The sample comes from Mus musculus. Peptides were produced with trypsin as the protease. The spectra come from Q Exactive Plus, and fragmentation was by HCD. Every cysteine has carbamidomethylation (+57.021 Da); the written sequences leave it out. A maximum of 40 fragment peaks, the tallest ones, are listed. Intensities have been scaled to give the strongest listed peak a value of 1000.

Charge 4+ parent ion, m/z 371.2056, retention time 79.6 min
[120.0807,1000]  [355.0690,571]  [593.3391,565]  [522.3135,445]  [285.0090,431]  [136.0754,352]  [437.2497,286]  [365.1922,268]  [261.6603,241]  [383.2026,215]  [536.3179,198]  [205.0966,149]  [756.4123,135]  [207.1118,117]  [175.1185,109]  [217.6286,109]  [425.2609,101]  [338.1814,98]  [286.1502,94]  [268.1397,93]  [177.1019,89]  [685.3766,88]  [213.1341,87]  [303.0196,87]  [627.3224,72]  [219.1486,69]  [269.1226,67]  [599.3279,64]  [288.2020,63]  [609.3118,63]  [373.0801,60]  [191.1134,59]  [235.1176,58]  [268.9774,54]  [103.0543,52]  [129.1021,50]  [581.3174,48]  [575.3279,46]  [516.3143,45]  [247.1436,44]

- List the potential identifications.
  ERPPFVAYPHLR
ID confidence: 0.99

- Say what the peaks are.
  175.1185 = y1 | 288.2020 = y2 | 425.2609 = y3 | 213.1341 = y3(2+) | 522.3135 = y4 | 261.6603 = y4(2+) | 685.3766 = y5 | 756.4123 = y6 | 286.1502 = b2 | 383.2026 = b3 | 627.3224 = b5 | 268.1397 = b2-H2O | 269.1226 = b2-NH3 | 365.1922 = b3-H2O | 609.3118 = b5-H2O | 599.3279 = a5 | 219.1486 = int. FV-CO | 235.1176 = int. PH | 247.1436 = int. FV | 120.0807 = F immonium | 136.0754 = Y immonium

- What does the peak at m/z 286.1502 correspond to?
  At m/z 286.1502 the ion is b2, which denotes the first 2 residues (ER), charge 1+.

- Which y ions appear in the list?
  y1, y2, y3, y4, y5 and y6.

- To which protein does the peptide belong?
  Cytochrome c oxidase subunit 6A1, mitochondrial (Cox6a1, P43024), residues 69 to 80.